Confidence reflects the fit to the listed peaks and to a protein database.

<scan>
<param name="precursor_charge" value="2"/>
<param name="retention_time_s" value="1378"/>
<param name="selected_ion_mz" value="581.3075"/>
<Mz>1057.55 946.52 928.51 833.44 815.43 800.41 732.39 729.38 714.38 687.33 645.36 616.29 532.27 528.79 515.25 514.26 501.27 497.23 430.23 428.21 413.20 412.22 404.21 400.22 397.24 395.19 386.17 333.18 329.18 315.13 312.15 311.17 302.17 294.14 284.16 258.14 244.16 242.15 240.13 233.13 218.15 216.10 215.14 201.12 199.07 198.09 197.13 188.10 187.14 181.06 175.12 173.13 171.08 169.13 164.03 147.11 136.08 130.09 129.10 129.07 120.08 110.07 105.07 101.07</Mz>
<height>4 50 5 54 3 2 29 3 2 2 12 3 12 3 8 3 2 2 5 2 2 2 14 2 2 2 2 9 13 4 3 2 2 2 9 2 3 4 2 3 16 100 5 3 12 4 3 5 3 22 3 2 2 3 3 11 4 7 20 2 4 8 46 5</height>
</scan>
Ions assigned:
147.11,y1 +K
218.15,y2 +A
333.18,y3 +D
404.21,y4 +A
532.27,y5 +Q
645.36,y6 +L
732.39,y7 +S
833.44,y8 +T
946.52,y9 +L
216.10,b2 +SQ
329.18,b3 +L
430.23,b4 +T
129.10,y1-H2O
130.09,y1-NH3
201.12,y2-NH3
514.26,y5-H2O
515.25,y5-NH3
714.38,y7-H2O
815.43,y8-H2O
928.51,y9-H2O
1057.55,y10-NH3
528.79,y10-H2O++
198.09,b2-H2O
199.07,b2-NH3
311.17,b3-H2O
312.15,b3-NH3
412.22,b4-H2O
413.20,b4-NH3
188.10,a2
187.14,LT-CO internal
197.13,LT-H2O internal
215.14,LT internal
242.15,QL internal
284.16,LTS-H2O internal
302.17,LTS internal
315.13,QAD internal
386.17,QADA internal
400.22,SLQA internal
428.21,LQAD internal
101.07,imm(Q)
Suggested sequence: SQLTSLQADAK
Probability correct: 99%
PTMs: none
Calculated monoisotopic mass: 1160.6037 Da
Intensity explained: 78%
Backbone bonds with an ion: 9 of 10
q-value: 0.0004
Measured neutral mass: 1160.600 Da

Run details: Protein digestion was performed with trypsin. Instrument for these spectra: Q Exactive HF-X.